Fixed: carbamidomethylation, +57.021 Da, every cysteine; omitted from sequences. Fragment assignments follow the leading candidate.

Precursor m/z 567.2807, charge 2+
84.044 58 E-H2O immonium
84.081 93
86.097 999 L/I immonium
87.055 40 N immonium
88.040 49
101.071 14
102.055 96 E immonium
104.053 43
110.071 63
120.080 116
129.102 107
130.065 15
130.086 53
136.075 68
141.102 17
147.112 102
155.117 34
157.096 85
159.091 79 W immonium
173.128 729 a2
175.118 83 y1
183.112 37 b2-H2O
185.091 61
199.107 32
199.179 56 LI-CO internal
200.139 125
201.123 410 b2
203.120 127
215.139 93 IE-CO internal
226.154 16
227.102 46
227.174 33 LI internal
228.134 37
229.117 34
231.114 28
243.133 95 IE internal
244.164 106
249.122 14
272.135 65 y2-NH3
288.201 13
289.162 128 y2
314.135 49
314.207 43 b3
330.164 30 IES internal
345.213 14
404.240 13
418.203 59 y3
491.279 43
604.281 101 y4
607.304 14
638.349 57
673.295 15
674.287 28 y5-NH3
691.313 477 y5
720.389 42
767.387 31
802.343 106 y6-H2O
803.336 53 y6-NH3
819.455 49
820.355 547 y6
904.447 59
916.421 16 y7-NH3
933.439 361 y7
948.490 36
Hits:
1. SLIESWENR - 99%
Modifications: none
Backbone bonds with an ion: 7 of 8
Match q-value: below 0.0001
Source protein: MRPS27 (MEDL_52576, A0A8S3UC83)
Residues: 386-394
Neutral mass: 1132.547 Da
Residues whose order the peaks leave open: S1-L2

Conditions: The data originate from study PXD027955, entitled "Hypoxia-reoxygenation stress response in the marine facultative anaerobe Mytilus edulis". The analysed material came from Mytilus edulis. Conditions of this sample: material: digestive gland mitochondria; extract: phosphoprotein enrichment; treatment: normoxic control. Digestion enzyme: trypsin. Source instrument: Q Exactive.